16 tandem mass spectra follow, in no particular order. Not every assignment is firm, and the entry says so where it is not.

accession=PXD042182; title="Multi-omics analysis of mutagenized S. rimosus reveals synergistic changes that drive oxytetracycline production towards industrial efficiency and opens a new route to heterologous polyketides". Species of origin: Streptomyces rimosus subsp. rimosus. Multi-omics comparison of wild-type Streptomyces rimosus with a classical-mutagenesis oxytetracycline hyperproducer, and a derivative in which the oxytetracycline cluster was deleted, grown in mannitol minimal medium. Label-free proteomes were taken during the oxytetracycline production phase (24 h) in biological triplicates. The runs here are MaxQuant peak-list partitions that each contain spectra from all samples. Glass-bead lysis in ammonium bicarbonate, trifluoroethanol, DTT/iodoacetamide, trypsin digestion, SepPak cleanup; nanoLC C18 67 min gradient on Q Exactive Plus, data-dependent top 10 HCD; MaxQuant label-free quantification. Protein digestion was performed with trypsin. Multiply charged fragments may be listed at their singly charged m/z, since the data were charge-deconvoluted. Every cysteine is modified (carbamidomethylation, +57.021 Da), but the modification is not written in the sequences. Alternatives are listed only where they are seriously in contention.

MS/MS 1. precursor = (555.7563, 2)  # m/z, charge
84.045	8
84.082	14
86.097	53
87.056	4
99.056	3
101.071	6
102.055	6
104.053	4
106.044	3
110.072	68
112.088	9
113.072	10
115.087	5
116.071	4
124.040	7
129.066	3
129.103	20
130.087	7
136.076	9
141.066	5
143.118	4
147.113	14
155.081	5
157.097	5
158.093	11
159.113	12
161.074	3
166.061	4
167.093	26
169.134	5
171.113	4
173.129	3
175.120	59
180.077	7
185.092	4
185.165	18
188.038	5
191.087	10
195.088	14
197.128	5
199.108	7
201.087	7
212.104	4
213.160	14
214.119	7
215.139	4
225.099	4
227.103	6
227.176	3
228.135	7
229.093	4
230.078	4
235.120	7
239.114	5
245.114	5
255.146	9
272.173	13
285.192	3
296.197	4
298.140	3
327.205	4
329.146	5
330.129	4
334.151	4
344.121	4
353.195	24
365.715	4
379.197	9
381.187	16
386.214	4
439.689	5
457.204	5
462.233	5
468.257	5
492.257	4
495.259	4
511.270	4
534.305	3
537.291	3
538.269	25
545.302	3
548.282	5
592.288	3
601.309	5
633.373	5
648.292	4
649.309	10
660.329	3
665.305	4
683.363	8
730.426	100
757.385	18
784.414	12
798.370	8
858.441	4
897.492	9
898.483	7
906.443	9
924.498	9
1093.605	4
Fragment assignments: y1 at 175.120 | y5 at 592.288 | y6 at 649.309 | y9 at 906.443 | y1-NH3 at 158.093 | b2-CH4SO at 141.066 | imm Q-NH3 at 84.045 | imm L/I at 86.097 | imm Q at 101.071 | imm M at 104.053 | imm R-NH3 at 112.088
Candidates:
1) GM[Oxidation]GSLGAMQSR [90%]
Chemical formula: C42H75N15O16S2 | Calculated monoisotopic mass: 1109.4958 Da

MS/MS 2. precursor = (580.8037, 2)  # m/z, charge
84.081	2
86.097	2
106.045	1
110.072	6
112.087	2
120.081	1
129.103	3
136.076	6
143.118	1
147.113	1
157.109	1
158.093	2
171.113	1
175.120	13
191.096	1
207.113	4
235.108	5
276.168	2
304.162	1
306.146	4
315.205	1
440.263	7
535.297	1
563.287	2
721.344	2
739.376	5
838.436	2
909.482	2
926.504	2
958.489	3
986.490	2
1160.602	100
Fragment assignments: y1 at 175.120 | y4 at 440.263 | y8 at 926.504 | b2 at 235.108 | b3 at 306.146 | b6 at 721.344 | b9 at 986.490 | y1-H2O at 157.109 | y1-NH3 at 158.093 | y6-NH3 at 739.376 | y7-NH3 at 838.436 | y8-NH3 at 909.482 | a2 at 207.113 | a9 at 958.489 | precursor at 1160.602 | imm R-NH3 at 112.087 | imm Y at 136.076
Candidates:
1) YAAVCRPPAR [90%]
Chemical formula: C50H81N17O13S | Calculated monoisotopic mass: 1159.5920 Da

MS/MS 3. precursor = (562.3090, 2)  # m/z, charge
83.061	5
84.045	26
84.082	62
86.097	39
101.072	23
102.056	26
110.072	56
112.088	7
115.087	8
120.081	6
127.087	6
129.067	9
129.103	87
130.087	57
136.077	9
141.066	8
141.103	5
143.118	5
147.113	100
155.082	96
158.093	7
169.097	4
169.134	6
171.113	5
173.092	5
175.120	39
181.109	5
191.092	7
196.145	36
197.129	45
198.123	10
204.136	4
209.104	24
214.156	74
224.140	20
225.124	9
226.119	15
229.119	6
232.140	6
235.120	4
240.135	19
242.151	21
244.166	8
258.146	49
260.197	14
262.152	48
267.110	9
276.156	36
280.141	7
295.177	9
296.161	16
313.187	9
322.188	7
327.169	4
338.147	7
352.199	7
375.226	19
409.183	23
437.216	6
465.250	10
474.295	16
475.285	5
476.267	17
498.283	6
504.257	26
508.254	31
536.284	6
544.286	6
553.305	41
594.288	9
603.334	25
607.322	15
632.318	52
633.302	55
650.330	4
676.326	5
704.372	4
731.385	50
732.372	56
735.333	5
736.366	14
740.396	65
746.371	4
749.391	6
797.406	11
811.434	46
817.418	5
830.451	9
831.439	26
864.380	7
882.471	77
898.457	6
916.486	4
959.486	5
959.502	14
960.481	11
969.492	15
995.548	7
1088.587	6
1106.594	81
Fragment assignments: y1 at 147.113 | y2 at 276.156 | y3 at 375.226 | y4 at 474.295 | y5 at 603.334 | y6 at 740.396 | y7 at 811.434 | y8 at 882.471 | y9 at 995.548 | y9²⁺ at 498.283 | b2 at 242.151 | b3 at 313.187 | b6 at 650.330 | b7 at 749.391 | y1-H2O at 129.103 | y1-NH3 at 130.087 | y2-H2O at 258.146 | b2-H2O at 224.140 | b2-NH3 at 225.124 | b3-H2O at 295.177 | b3-NH3 at 296.161 | b5-NH3 at 504.257 | b6-H2O at 632.318 | b6-NH3 at 633.302 | b7-H2O at 731.385 | b7-NH3 at 732.372 | b8-H2O at 830.451 | b8-NH3 at 831.439 | b9-H2O at 959.502 | b9-NH3 at 960.481 | a1 at 101.072 | a2 at 214.156 | precursor-H2O²⁺ at 553.305 | internal-AH-CO at 181.109 | internal-AH at 209.104 | internal-EV at 229.119 | internal-HE at 267.110 | internal-AAH at 280.141 | internal-AHE at 338.147 | internal-AAHE at 409.183 | internal-AHEV at 437.216 | internal-HEVV at 465.250 | imm E-H2O at 84.045 | imm K-NH3 at 84.082 | imm L/I at 86.097 | imm E at 102.056 | imm H at 110.072
Candidates:
1) QLAAHEVVEK [99%]
Chemical formula: C49H82N14O16 | Calculated monoisotopic mass: 1122.6033 Da

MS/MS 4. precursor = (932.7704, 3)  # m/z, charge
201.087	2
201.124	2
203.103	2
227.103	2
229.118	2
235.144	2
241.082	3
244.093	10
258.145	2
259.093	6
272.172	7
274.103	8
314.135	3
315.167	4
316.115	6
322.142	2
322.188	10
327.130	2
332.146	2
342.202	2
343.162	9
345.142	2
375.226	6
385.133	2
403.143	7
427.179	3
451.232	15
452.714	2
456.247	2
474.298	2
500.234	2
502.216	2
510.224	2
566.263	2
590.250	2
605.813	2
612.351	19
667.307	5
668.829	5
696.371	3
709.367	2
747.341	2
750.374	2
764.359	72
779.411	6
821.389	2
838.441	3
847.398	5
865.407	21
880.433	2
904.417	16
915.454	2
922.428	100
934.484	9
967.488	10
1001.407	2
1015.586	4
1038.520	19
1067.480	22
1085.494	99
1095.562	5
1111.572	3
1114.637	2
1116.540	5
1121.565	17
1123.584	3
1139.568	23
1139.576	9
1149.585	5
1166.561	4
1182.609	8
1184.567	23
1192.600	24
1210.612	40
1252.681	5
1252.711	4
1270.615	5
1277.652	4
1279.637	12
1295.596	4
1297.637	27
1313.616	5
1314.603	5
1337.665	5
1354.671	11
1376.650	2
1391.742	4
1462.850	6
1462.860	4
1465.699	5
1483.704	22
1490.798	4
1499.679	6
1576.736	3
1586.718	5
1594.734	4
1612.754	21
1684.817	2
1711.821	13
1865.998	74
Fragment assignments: y2 at 322.188 | y3 at 451.232 | y4 at 566.263 | y5 at 667.307 | y6 at 764.359 | y7 at 865.407 | y8 at 922.428 | y9 at 1085.494 | y10 at 1184.567 | y11 at 1313.616 | y13 at 1499.679 | y14 at 1586.718 | b3 at 244.093 | b4 at 343.162 | b5 at 456.247 | b6 at 612.351 | b8 at 838.441 | b9 at 967.488 | b10 at 1038.520 | b11 at 1139.568 | b12 at 1210.612 | b12²⁺ at 605.813 | b13 at 1297.637 | b14 at 1354.671 | b15 at 1483.704 | b16 at 1612.754 | b17 at 1711.821 | y6-NH3 at 747.341 | y7-H2O at 847.398 | y8-H2O at 904.417 | y8-H2O²⁺ at 452.714 | y9-H2O at 1067.480 | y10-H2O at 1166.561 | y11-H2O at 1295.596 | b11-H2O at 1121.565 | b12-H2O at 1192.600 | b13-H2O at 1279.637 | b14-H2O²⁺ at 668.829 | b15-H2O at 1465.699 | b16-H2O at 1594.734 | a4 at 315.167 | a11 at 1111.572 | a12 at 1182.609 | internal-EA at 201.087 | internal-EV-CO at 201.124 | internal-PE at 227.103 | internal-EV at 229.118 | internal-EE-H2O at 241.082 | internal-EE at 259.093 | internal-SGE at 274.103 | internal-PTD at 314.135 | internal-GEE at 316.115 | internal-YGT at 322.142 | internal-ASGE at 345.142 | internal-PTDEF at 590.250
Candidates:
1) DAGVLRPEEATASGEEVYGTPTDEFR [99%]
Chemical formula: C119H182N32O46 | Calculated monoisotopic mass: 2795.2886 Da

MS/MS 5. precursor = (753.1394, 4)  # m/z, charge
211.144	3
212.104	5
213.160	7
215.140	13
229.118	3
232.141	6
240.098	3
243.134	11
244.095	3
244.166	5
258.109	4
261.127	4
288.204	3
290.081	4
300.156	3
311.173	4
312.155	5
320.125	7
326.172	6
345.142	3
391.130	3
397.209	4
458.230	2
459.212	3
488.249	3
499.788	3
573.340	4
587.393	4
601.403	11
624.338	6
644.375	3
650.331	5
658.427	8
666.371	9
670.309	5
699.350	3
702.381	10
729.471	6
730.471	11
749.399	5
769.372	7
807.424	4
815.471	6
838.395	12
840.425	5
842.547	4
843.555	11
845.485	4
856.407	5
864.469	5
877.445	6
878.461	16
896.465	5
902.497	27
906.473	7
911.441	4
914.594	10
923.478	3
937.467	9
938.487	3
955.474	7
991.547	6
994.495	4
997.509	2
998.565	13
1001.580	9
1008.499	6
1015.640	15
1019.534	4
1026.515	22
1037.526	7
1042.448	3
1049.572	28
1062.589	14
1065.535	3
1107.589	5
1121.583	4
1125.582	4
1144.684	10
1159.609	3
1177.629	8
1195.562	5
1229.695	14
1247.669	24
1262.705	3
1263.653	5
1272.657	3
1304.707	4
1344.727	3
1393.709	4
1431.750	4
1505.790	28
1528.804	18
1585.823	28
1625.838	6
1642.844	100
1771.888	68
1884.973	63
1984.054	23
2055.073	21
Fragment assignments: y2 at 288.204 | y5 at 601.403 | y7 at 845.485 | y8 at 1001.580 | y10 at 1229.695 | y11 at 1344.727 | y12 at 1431.750 | y13 at 1528.804 | y14 at 1585.823 | y15 at 1642.844 | y16 at 1771.888 | y17 at 1884.973 | y18 at 1984.054 | y19 at 2055.073 | b2 at 215.140 | b4 at 459.212 | b6 at 670.309 | b7 at 769.372 | b8 at 856.407 | b9 at 955.474 | b10 at 1026.515 | b11 at 1125.582 | y15-NH3 at 1625.838 | y16-H2O²⁺ at 877.445 | y19-NH3²⁺ at 1019.534 | b3-H2O at 326.172 | b8-H2O at 838.395 | b9-H2O at 937.467 | b10-H2O at 1008.499 | internal-PN at 212.104 | internal-VI at 213.160 | internal-DI at 229.118 | internal-IE at 243.134 | internal-EGG at 244.095 | internal-IEG at 300.156 | internal-PNV at 311.173
Candidates:
1) LTEDPNVSVAVIEGGPSDIDREDVLTLR [99%]
Chemical formula: C128H213N35O48 | Calculated monoisotopic mass: 3008.5302 Da

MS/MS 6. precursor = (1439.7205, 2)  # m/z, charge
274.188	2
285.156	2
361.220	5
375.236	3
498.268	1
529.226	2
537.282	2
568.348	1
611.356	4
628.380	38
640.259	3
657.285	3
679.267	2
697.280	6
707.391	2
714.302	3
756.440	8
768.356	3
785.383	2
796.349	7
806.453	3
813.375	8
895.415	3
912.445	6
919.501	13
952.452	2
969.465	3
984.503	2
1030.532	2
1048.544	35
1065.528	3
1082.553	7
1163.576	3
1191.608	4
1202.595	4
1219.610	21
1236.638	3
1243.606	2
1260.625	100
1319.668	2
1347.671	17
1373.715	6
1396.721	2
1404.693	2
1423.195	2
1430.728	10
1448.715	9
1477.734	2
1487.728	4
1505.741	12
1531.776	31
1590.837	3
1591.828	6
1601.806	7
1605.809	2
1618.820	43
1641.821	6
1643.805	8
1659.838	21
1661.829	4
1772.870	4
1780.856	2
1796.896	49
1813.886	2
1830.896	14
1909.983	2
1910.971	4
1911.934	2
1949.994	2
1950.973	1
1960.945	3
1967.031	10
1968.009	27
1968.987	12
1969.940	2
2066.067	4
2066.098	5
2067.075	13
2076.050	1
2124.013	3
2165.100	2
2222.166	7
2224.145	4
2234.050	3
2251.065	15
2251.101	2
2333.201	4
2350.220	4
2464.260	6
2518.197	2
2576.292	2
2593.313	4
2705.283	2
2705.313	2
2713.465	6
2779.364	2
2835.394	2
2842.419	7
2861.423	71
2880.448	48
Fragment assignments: y2 at 274.188 | y3 at 361.220 | y6 at 628.380 | y7 at 756.440 | y8 at 919.501 | y9 at 1048.544 | y10 at 1163.576 | y11 at 1260.625 | y12 at 1373.715 | y13 at 1430.728 | y14 at 1531.776 | y15 at 1659.838 | y16 at 1796.896 | y17 at 1909.983 | y19 at 2066.067 | y21 at 2222.166 | y22 at 2350.220 | y23 at 2464.260 | y24 at 2593.313 | y26 at 2779.364 | b5 at 529.226 | b6 at 657.285 | b7 at 714.302 | b8 at 813.375 | b9 at 912.445 | b10 at 969.465 | b11 at 1082.553 | b12 at 1219.610 | b13 at 1347.671 | b14 at 1448.715 | b15 at 1505.741 | b16 at 1618.820 | b18 at 1830.896 | b21 at 2251.065 | y6-NH3 at 611.356 | y9-H2O at 1030.532 | y11-NH3 at 1243.606 | y15-H2O at 1641.821 | y22-NH3 at 2333.201 | y24-NH3 at 2576.292 | y25-NH3 at 2705.313 | b6-NH3 at 640.259 | b7-NH3 at 697.280 | b8-NH3 at 796.349 | b9-NH3 at 895.415 | b11-NH3 at 1065.528 | b15-H2O at 1487.728 | b16-NH3 at 1601.806 | b18-NH3 at 1813.886 | b21-NH3 at 2234.050 | a8 at 785.383 | a12 at 1191.608 | a13 at 1319.668 | a15 at 1477.734 | internal-QGV at 285.156
Candidates:
1) VGEENQGVVGLHQTGIPDEYQPGLSVR [99%]
Chemical formula: C124H196N36O43 | Calculated monoisotopic mass: 2877.4257 Da

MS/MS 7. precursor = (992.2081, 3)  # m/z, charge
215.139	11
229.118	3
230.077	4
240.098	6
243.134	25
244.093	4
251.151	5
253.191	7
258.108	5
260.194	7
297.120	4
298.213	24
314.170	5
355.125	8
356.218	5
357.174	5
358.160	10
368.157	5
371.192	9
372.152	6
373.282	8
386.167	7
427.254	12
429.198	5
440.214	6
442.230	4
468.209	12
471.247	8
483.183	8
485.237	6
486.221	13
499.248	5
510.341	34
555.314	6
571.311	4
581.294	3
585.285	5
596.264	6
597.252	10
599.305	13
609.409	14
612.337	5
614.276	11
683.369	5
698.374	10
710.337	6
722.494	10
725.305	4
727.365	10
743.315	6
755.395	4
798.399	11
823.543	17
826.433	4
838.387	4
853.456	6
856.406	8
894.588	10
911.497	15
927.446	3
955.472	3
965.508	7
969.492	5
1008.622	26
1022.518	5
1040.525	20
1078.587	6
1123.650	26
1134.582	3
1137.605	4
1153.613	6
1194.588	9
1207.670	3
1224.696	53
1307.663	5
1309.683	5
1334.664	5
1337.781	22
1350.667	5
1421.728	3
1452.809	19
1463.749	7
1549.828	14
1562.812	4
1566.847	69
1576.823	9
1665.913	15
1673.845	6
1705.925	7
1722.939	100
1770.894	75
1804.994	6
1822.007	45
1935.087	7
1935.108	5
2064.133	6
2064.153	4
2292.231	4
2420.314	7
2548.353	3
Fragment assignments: y2 at 260.194 | y3 at 373.282 | y4 at 510.341 | y5 at 609.409 | y6 at 722.494 | y7 at 823.543 | y8 at 894.588 | y9 at 1008.622 | y10 at 1123.650 | y11 at 1224.696 | y12 at 1337.781 | y13 at 1452.809 | y14 at 1566.847 | y15 at 1665.913 | y16 at 1722.939 | y17 at 1822.007 | y18 at 1935.087 | y19 at 2064.133 | y21 at 2292.231 | y23 at 2420.314 | y24 at 2548.353 | b3 at 298.213 | b4 at 427.254 | b5 at 555.314 | b6 at 612.337 | b7 at 683.369 | b8 at 798.399 | b10 at 1040.525 | b11 at 1153.613 | y11-NH3 at 1207.670 | y14-NH3 at 1549.828 | y16-NH3 at 1705.925 | y16-NH3²⁺ at 853.456 | y17-NH3 at 1804.994 | b10-H2O at 1022.518 | internal-LT at 215.139 | internal-DI at 229.118 | internal-ND at 230.077 | internal-EQ-H2O at 240.098 | internal-LE at 243.134 | internal-GAD at 244.093 | internal-HL at 251.151 | internal-EQ at 258.108 | internal-LLE at 356.218 | internal-GADI at 357.174 | internal-DIE at 358.160 | internal-LEQ at 371.192 | internal-QGAD at 372.152 | internal-EQGA at 386.167 | internal-ADIE at 429.198 | internal-VNDL at 442.230 | internal-DIEI at 471.247
Candidates:
1) ALLEQGADIEIVGVNDLTDNATLVHLLK [99%]
Chemical formula: C131H220N34O44 | Calculated monoisotopic mass: 2973.6023 Da

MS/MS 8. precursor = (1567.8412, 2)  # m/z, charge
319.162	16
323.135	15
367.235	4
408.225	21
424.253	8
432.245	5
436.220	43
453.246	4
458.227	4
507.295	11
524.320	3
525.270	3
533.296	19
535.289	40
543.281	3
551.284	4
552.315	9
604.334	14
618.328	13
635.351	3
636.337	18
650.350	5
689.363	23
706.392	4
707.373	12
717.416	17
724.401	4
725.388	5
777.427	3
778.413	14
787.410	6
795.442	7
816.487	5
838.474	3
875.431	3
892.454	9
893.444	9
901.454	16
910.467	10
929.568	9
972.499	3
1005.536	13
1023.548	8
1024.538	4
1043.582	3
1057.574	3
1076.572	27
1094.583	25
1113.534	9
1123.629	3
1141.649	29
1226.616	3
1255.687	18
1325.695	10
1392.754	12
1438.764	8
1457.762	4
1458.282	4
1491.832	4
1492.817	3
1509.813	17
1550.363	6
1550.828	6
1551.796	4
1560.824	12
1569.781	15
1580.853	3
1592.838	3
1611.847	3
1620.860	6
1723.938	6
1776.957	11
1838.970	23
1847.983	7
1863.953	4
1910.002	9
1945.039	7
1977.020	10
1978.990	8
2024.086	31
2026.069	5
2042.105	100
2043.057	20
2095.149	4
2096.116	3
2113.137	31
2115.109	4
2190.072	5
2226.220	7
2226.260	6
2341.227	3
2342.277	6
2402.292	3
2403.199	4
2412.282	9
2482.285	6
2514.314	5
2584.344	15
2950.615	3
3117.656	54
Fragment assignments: b5 at 453.246 | b6 at 552.315 | b8 at 724.401 | b9 at 795.442 | b10 at 910.467 | b11 at 1023.548 | b12 at 1094.583 | y11-NH3 at 1123.629 | y20-NH3 at 2024.086 | b4-NH3 at 323.135 | b5-NH3 at 436.220 | b6-NH3 at 535.289 | b7-H2O at 635.351 | b7-NH3 at 636.337 | b8-H2O at 706.392 | b8-NH3 at 707.373 | b9-H2O at 777.427 | b9-NH3 at 778.413 | b10-H2O at 892.454 | b10-NH3 at 893.444 | b11-H2O at 1005.536 | b12-H2O at 1076.572 | b20-NH3 at 1863.953 | b21-H2O at 1977.020 | b23-NH3 at 2190.072 | b26-H2O at 2514.314 | b30-NH3²⁺ at 1457.762 | a6 at 524.320 | internal-PGLV at 367.235 | internal-PPAGVE at 551.284
Candidates:
1) QGPGLVTAADIAPPAGVEVHNPDLVLATLNGK [90%]
Chemical formula: C139H228N38O44 | Calculated monoisotopic mass: 3133.6772 Da

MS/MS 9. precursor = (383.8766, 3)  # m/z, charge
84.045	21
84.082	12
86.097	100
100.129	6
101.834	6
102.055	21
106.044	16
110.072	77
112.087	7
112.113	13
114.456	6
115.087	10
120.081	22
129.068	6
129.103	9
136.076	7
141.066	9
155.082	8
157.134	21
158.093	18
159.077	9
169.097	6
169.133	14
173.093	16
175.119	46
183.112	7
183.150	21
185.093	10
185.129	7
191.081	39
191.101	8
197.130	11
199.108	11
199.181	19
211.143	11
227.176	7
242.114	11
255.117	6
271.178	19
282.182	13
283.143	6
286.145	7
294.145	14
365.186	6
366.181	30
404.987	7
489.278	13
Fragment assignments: no assignments
Candidates: none found

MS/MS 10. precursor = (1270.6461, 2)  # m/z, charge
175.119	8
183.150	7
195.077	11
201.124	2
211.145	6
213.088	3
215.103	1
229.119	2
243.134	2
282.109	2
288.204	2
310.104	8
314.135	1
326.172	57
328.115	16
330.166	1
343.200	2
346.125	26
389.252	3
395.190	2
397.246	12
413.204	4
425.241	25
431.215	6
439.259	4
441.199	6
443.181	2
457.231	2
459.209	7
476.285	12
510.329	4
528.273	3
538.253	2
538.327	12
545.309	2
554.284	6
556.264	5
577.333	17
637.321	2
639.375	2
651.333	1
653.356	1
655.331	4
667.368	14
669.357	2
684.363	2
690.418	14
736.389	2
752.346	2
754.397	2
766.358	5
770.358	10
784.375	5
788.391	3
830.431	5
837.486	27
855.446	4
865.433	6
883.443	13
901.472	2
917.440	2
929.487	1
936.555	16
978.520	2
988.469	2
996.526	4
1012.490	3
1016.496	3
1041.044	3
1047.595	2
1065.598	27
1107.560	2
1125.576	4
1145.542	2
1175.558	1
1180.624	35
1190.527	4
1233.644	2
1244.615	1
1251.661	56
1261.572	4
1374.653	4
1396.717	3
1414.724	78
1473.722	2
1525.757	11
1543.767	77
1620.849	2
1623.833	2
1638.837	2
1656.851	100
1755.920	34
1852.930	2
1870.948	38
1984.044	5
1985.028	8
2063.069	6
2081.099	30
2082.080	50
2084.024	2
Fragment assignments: y1 at 175.119 | y2 at 288.204 | y3 at 389.252 | y4 at 476.285 | y5 at 577.333 | y6 at 690.418 | y7 at 837.486 | y8 at 936.555 | y9 at 1065.598 | y10 at 1180.624 | y11 at 1251.661 | y12 at 1414.724 | y13 at 1543.767 | y14 at 1656.851 | y15 at 1755.920 | y16 at 1870.948 | y17 at 1984.044 | y18 at 2081.099 | y18²⁺ at 1041.044 | b3 at 346.125 | b4 at 459.209 | b5 at 556.264 | b7 at 784.375 | b8 at 883.443 | b9 at 996.526 | b10 at 1125.576 | y9-H2O at 1047.595 | y11-H2O at 1233.644 | y12-H2O at 1396.717 | y13-H2O at 1525.757 | y14-H2O at 1638.837 | y16-H2O at 1852.930 | y18-H2O at 2063.069 | b2-H2O at 213.088 | b3-H2O at 328.115 | b4-H2O at 441.199 | b5-H2O at 538.253 | b6-H2O at 651.333 | b7-H2O at 766.358 | b8-H2O at 865.433 | b9-H2O at 978.520 | b10-H2O at 1107.560 | a4 at 431.215 | a8 at 855.446 | internal-LP-CO at 183.150 | internal-DL-CO at 201.124 | internal-LP at 211.145 | internal-DV at 215.103 | internal-DL at 229.119 | internal-LE at 243.134 | internal-DLP at 326.172 | internal-TDL at 330.166 | internal-PLDV at 425.241 | internal-DLPL at 439.259 | internal-DVLE at 457.231 | internal-PLDVL at 538.327 | internal-PLDVLE at 667.368
Candidates:
1) ETDLPLDVLEYADEVFLTSTLR at M+1 [90%]
Chemical formula: C114H179N25O40 | Calculated monoisotopic mass: 2538.2741 Da

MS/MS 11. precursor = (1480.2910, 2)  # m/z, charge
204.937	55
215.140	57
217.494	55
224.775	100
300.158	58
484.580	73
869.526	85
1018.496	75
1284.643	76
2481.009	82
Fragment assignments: no assignments
Candidates: unassigned

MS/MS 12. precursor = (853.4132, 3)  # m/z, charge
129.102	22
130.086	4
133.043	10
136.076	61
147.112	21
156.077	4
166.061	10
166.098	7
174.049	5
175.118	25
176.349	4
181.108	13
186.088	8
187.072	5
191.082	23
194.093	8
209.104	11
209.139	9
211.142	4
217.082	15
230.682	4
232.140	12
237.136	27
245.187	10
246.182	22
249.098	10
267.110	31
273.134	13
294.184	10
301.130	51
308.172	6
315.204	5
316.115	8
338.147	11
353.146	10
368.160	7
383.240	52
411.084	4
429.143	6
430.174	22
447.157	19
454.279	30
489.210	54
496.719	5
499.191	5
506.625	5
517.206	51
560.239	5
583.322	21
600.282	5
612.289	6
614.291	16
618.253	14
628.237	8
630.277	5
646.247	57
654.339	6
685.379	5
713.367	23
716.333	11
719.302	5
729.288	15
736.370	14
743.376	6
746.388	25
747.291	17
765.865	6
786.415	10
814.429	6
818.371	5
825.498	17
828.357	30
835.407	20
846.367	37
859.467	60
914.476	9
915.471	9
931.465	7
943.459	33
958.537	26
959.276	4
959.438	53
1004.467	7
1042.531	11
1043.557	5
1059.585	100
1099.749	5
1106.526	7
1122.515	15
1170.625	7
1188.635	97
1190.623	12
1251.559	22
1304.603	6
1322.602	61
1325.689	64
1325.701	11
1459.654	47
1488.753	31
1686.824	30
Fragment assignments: no assignments
Candidates: not identified

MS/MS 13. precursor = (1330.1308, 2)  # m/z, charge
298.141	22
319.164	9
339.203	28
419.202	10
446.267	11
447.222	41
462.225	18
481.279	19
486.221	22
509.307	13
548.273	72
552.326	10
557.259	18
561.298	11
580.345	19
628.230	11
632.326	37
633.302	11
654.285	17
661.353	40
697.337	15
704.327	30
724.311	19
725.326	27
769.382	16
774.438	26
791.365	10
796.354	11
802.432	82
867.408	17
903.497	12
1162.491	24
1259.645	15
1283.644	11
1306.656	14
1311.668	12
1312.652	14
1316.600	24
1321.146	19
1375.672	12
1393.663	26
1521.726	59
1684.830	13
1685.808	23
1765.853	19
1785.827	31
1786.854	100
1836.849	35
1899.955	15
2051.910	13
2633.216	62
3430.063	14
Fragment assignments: no assignments
Candidates: unassigned

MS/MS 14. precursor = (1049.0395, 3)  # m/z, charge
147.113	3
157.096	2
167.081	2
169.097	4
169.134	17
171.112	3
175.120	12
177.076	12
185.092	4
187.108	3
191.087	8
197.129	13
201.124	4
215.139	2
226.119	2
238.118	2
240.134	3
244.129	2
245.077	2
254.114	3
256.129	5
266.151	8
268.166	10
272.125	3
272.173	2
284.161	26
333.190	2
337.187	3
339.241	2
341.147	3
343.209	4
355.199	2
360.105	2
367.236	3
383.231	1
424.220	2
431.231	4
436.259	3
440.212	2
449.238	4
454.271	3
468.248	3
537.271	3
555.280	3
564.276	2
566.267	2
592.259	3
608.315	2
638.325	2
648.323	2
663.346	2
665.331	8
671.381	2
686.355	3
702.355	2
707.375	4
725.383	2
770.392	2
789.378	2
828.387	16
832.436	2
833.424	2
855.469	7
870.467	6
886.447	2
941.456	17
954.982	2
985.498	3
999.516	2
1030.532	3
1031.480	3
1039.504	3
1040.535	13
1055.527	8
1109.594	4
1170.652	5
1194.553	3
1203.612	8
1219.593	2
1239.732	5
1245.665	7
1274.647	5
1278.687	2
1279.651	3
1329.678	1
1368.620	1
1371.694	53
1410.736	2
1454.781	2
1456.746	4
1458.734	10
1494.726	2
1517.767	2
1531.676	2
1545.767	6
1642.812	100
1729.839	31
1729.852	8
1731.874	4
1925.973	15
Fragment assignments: no assignments
Candidates: unknown

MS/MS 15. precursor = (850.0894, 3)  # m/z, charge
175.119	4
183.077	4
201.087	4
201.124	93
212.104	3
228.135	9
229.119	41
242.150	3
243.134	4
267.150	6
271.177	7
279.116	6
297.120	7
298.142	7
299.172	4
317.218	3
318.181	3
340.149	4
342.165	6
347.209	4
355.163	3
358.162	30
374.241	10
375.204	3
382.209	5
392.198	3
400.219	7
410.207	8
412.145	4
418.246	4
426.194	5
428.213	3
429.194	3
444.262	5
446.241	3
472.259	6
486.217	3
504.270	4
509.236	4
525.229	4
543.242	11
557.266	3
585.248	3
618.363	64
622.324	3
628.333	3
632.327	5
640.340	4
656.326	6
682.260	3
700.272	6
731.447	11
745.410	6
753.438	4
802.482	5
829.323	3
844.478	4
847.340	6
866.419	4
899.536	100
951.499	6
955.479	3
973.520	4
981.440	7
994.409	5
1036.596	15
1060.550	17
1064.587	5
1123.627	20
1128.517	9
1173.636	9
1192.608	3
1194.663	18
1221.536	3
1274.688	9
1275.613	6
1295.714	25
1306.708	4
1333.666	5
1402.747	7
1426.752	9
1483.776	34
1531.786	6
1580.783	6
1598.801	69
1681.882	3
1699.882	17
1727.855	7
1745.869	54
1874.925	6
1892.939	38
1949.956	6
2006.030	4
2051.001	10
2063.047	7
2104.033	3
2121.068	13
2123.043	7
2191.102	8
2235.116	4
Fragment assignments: y3 at 317.218 | y4 at 374.241 | y6 at 618.363 | y7 at 731.447 | y8 at 802.482 | y9 at 899.536 | y10 at 1036.596 | y11 at 1123.627 | y12 at 1194.663 | y13 at 1295.714 | y14 at 1426.752 | y15 at 1483.776 | b2 at 229.119 | b3 at 358.162 | b4 at 429.194 | b5 at 486.217 | b6 at 543.242 | b7 at 656.326 | y16-NH3 at 1580.783 | y17-NH3 at 1727.855 | y18-NH3 at 1874.925 | b3-H2O at 340.149 | b6-H2O at 525.229 | a2 at 201.124 | a7 at 628.333 | internal-EA-H2O at 183.077 | internal-EA at 201.087 | internal-GGL at 228.135 | internal-IE at 243.134 | internal-AGGL at 299.172 | internal-GLF at 318.181 | internal-GGLF at 375.204 | internal-PFGGI at 472.259
Candidates:
1) DIEAGGLFFNGMTASHPALPFGGIK at M+1 [90%]
Chemical formula: C117H175N29O33S | Calculated monoisotopic mass: 2546.2628 Da

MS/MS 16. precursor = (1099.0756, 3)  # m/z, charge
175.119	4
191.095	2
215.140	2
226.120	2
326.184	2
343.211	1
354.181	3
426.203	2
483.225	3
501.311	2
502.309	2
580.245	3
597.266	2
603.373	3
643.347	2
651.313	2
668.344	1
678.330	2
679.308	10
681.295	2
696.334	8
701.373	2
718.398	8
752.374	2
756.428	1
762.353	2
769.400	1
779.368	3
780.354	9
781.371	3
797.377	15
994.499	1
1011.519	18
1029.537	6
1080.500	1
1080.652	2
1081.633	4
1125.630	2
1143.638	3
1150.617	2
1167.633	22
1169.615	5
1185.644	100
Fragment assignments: no assignments
Candidates: no reliable match